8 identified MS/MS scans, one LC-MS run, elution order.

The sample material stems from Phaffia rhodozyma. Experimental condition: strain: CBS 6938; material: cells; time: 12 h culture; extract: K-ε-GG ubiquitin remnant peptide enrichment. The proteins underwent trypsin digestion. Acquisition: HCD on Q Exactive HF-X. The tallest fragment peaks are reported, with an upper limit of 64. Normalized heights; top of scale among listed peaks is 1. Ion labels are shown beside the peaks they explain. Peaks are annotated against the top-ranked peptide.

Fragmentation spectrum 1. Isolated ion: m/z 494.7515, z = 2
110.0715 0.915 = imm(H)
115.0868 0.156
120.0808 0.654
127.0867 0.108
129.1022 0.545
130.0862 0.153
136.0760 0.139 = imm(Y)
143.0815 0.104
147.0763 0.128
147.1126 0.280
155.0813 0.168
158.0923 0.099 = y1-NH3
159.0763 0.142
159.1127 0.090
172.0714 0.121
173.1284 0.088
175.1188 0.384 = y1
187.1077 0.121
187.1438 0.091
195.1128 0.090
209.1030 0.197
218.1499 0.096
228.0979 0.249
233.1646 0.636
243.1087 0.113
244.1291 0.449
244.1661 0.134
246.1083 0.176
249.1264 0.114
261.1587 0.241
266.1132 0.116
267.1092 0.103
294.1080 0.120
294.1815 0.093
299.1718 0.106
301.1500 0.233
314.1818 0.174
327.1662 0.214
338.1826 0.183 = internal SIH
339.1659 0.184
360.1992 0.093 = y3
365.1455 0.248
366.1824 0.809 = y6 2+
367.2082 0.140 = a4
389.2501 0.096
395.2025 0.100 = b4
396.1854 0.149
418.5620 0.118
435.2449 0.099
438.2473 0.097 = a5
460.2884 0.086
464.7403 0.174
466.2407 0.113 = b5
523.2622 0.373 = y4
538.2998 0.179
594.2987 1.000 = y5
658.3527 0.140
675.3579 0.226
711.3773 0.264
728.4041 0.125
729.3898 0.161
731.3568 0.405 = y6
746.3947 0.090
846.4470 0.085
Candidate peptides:
#1 GSIHAYANR | firm
Precursor error: -0.2 ppm | Protein's organism: Phaffia rhodozyma

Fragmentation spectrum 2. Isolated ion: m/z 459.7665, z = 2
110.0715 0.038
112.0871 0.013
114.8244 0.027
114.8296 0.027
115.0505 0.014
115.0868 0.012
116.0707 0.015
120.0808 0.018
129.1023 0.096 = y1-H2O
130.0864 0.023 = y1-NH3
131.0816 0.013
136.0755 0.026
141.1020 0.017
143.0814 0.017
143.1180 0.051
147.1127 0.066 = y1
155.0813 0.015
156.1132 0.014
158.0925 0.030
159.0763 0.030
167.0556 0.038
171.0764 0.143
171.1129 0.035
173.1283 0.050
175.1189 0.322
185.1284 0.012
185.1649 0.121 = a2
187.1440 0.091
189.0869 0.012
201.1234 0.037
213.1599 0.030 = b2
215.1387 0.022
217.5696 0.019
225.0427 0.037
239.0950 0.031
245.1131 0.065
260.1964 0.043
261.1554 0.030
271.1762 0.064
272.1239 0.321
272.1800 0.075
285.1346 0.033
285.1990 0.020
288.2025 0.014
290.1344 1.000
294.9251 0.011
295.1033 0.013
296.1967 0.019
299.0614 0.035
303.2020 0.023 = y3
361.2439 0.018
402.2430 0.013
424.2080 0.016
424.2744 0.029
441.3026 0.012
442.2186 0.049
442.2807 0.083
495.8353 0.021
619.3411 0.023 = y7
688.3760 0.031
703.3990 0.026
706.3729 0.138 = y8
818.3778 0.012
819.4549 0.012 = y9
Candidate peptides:
#1 VISSASAGVK | good
Precursor error: +0.3 ppm | Protein's organism: Phaffia rhodozyma

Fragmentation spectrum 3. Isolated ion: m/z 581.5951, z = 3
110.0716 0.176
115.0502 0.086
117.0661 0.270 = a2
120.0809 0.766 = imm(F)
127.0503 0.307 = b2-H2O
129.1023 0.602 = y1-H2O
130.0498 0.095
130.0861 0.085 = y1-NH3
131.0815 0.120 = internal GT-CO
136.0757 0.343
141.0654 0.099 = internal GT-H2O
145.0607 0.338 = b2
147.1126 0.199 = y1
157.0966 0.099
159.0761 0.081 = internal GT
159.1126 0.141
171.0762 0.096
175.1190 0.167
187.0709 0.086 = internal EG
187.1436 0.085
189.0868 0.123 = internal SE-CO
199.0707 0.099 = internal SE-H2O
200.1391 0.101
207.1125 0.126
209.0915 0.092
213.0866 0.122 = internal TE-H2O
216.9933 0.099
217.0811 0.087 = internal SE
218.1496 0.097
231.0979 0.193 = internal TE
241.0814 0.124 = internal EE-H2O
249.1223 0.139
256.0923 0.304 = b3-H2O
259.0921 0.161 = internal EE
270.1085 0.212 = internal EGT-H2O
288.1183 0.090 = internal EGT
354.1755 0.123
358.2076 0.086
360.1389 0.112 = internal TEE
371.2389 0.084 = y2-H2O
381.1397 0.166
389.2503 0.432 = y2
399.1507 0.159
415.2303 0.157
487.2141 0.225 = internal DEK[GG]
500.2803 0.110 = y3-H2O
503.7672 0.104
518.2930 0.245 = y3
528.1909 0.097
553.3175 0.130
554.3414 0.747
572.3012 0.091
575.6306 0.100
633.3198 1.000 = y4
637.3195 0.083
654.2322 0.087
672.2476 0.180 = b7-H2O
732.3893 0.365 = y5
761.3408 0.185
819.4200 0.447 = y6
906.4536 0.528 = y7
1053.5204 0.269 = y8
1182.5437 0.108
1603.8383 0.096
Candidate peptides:
#1 GSEGTEEFSSVDEK[GG]K | firm
Precursor error: -0.4 ppm

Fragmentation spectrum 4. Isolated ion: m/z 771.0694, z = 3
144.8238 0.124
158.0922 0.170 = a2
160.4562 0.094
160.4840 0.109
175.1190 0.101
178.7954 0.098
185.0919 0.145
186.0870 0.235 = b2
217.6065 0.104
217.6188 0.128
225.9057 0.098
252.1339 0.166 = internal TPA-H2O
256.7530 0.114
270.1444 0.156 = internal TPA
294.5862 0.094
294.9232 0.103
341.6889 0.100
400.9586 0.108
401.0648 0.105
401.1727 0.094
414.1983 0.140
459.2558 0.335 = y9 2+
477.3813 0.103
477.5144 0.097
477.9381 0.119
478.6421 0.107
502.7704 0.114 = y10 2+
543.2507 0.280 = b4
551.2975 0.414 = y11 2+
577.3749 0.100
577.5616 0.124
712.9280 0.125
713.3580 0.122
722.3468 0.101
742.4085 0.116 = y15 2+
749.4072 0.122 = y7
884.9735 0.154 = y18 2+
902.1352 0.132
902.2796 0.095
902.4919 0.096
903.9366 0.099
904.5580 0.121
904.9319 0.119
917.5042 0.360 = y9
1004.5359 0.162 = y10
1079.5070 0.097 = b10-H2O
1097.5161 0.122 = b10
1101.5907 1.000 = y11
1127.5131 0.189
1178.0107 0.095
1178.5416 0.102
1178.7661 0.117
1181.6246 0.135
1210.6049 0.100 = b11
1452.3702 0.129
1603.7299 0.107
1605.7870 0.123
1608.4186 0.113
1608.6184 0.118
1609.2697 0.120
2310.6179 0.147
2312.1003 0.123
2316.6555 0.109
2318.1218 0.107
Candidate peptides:
#1 NADK[GG]PSTPATLPSPATASTNKK | good
Precursor error: +2.1 ppm | Protein's organism: Phaffia rhodozyma

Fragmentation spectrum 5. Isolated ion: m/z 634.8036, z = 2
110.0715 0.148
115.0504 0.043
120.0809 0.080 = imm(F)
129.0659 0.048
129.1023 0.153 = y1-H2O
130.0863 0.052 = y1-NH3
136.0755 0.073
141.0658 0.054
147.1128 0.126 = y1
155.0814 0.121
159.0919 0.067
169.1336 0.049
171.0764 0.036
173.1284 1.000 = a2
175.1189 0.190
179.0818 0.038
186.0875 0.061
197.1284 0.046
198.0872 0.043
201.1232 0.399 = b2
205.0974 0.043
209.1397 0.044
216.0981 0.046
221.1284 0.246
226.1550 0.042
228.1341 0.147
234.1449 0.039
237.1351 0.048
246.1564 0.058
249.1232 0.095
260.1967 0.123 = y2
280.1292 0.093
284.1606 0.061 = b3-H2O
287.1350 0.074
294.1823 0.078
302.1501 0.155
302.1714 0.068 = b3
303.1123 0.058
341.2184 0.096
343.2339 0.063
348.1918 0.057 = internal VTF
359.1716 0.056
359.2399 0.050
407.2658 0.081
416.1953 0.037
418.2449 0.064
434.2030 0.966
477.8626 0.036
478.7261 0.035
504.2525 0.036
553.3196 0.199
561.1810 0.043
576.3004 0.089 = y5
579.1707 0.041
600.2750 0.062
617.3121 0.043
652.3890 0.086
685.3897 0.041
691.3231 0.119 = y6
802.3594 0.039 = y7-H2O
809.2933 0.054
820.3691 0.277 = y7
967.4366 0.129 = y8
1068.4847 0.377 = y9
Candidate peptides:
#1 TVTFEDNSDIK | firm
Precursor error: -0.4 ppm | Protein's organism: Phaffia rhodozyma

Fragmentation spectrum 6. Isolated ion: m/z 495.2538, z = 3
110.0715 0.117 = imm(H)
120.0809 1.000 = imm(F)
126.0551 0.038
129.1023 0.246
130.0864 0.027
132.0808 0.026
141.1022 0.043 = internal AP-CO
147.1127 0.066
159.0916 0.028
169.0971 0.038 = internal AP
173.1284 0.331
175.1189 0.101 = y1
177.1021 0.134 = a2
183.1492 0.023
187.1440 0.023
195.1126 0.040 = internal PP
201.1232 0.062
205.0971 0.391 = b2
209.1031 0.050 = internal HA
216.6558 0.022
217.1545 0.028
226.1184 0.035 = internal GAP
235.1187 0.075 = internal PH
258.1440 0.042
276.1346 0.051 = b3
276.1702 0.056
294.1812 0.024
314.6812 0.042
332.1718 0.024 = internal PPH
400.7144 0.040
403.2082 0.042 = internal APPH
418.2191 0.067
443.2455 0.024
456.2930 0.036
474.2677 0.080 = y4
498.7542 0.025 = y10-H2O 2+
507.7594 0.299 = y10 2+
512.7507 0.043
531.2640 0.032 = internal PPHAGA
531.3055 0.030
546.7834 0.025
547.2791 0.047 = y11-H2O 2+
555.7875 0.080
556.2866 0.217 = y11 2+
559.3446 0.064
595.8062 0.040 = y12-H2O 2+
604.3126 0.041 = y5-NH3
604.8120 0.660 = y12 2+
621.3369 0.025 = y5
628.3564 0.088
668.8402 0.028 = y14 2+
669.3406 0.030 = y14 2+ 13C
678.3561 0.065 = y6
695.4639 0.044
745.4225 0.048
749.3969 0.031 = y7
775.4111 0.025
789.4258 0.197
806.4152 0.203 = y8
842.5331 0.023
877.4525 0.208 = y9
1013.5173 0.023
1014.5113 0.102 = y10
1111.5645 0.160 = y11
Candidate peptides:
#1 FGAPPHAGAGFGLER | firm
Precursor error: +1.9 ppm | Protein's organism: Phaffia rhodozyma

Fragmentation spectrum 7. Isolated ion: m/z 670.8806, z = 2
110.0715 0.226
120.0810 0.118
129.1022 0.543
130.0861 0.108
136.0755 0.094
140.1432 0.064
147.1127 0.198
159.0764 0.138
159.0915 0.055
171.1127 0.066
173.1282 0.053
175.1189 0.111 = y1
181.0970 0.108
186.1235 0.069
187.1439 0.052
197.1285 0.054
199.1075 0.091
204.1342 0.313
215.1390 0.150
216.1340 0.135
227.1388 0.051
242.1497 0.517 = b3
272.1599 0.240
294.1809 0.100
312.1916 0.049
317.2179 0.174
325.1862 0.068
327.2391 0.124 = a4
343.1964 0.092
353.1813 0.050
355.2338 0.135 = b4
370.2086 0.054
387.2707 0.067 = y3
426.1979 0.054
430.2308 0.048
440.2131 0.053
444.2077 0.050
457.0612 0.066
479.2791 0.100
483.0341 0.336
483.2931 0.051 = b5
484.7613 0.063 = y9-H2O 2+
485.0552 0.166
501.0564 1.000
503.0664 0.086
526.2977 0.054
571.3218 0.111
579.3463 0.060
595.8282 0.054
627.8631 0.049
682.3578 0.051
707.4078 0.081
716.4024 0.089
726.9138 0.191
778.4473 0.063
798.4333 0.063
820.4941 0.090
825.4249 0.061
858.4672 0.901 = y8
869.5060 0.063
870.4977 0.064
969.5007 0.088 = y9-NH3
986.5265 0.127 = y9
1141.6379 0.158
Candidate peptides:
#1 AGLLQPSTADLVR | good
Precursor error: +0.5 ppm | Protein's organism: Phaffia rhodozyma
Probable second peptide in the scan: TGLASKPTLPSHLQYVLGK (3+), giving y1 147.1127, b2 159.0764, y2 204.1342, b3 272.1599, y3 317.2179, b4 343.1964, b5 430.2308, y5 579.3463, y6 707.4078, y7 820.4941, b9 869.5060, y10 1141.6379

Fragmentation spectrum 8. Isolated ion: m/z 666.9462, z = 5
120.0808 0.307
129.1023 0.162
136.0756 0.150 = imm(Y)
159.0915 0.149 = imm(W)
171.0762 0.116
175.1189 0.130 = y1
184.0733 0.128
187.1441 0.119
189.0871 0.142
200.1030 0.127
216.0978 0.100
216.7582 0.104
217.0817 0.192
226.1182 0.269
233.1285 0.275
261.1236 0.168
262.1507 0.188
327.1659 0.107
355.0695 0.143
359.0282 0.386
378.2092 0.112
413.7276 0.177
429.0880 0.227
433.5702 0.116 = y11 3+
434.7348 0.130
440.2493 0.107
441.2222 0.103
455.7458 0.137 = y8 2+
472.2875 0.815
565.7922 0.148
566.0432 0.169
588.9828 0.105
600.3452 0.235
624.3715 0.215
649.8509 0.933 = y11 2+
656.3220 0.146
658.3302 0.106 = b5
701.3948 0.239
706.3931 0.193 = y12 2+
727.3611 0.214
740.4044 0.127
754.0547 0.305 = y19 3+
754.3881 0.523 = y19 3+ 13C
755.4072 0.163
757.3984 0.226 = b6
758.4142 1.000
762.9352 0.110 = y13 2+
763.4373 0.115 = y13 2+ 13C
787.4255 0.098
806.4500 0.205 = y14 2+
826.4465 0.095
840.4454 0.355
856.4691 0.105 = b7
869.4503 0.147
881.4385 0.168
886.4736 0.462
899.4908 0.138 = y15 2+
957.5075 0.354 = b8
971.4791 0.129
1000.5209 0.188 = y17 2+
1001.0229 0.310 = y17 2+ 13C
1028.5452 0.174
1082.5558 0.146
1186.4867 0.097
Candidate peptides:
#1 AWK[GG]SAVVTNPYSDWSLLPYKPSNPSRPR | good
Precursor error: +0.0 ppm | Protein's organism: Phaffia rhodozyma